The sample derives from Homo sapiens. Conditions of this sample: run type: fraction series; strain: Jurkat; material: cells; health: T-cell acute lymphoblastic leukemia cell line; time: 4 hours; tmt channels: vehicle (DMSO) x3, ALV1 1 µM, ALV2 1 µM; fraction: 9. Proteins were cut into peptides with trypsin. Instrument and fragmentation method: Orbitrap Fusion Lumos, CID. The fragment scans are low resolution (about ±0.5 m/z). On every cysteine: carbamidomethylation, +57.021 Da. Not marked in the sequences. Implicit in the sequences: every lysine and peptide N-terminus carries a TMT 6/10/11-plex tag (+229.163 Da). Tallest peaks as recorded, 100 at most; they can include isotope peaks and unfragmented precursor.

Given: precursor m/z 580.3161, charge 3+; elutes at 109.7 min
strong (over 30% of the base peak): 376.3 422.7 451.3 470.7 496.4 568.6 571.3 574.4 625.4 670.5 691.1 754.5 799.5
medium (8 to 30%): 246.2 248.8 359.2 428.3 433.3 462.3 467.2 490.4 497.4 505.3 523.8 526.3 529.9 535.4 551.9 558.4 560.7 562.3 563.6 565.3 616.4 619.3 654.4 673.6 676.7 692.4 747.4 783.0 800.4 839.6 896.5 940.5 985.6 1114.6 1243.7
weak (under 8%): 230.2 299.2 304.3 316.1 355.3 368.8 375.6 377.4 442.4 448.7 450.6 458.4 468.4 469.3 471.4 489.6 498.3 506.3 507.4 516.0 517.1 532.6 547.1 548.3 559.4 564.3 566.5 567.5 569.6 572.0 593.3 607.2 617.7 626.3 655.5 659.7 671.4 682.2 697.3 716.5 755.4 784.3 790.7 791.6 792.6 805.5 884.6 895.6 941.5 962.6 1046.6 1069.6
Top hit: LVEVEWEEHLAR
Assignment confidence: 0.99
PTMs: only the fixed ones; Precursor mass error: +0.7 ppm; Backbone bonds with an ion: 10 of 11
Ions assigned: y2 = 246.2, y4^2 = 248.8, y3 = 359.2, y10^3 = 433.3, b2 = 442.4, y7^2 = 470.7, y4 = 496.4, y4+i = 497.4, y8-18^2 = 526.3, y8^2 = 535.4, b3 = 571.3, parent-18^3 = 574.4, y5 = 625.4, y5+i = 626.3, b4 = 670.5, b4+i = 671.4, b9^2 = 691.1, b10^2 = 747.4, y6 = 754.5, y6+i = 755.4, b11^2 = 783.0, b5 = 799.5, b5+i = 800.4, y7 = 940.5, y7+i = 941.5, b6 = 985.6, y8 = 1069.6, b7 = 1114.6, b8 = 1243.7